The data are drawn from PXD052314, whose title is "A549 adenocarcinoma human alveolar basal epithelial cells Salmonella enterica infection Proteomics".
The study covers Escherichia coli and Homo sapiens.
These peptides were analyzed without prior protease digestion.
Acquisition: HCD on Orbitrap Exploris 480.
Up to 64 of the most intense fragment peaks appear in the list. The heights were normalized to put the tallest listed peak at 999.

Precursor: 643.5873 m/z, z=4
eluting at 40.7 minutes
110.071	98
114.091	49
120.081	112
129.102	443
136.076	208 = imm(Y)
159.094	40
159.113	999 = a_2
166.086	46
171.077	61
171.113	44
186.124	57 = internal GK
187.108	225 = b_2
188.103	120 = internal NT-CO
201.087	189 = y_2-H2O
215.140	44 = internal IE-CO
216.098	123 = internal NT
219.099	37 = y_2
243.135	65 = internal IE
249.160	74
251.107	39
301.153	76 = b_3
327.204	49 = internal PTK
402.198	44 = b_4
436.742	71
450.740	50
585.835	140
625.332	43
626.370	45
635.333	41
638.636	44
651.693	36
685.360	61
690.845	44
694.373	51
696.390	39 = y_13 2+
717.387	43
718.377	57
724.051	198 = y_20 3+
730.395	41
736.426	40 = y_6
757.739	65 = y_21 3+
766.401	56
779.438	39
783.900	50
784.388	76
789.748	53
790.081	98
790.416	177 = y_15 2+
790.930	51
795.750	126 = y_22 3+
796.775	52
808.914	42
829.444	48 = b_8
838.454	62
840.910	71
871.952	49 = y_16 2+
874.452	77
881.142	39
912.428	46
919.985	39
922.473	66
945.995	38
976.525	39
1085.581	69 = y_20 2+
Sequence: SVNTPTKTYGMGKGRAADLKYIEA
P(correct): 90%
Molecular formula: C112H183N31O36S
Precursor mass error: +1.5 ppm
Bonds covered: 8 of 23
Protein match: UDP-glucose 6-dehydrogenase (UGDH, O60701)
Protein positions: 88-111
Neutral mass: 2570.320 Da